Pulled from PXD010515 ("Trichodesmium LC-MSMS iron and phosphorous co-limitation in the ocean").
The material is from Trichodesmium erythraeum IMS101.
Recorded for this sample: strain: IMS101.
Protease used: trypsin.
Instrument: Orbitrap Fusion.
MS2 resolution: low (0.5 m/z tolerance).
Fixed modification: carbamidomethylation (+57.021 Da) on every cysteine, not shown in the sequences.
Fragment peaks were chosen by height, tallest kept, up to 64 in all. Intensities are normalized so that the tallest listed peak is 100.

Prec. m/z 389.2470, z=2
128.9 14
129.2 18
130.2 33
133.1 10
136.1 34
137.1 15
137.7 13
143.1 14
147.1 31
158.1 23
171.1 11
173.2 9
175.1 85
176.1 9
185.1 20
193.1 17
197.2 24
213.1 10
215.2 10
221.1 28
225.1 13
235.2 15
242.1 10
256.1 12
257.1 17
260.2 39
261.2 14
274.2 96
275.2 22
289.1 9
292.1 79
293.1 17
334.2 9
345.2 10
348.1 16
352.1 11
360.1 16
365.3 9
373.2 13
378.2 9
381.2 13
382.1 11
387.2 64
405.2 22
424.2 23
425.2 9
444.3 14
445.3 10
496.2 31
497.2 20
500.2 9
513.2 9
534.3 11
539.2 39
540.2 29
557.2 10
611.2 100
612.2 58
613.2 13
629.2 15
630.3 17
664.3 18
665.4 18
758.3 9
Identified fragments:
ion	m/z
y1 +K	147.1
y2 +L	260.2
y3 +L	373.2
y4 +A	444.3
y6 +GY	664.3
b2 +LG	171.1
b3 +Y	334.2
b4 +A	405.2
y2-H2O	242.1
b4-H2O	387.2
b5-H2O	500.2
a2	143.1
imm Y	136.1
Candidates, best first: {"LGYALLK": "99%"}
Formula: C38H64N8O9; Monoisotopic mass: 776.4796 Da; Precursor error: -0.2 ppm; Cleavages seen: 6 of 6; Measured neutral mass: 776.479 Da; Order not fixed by the main ion series: none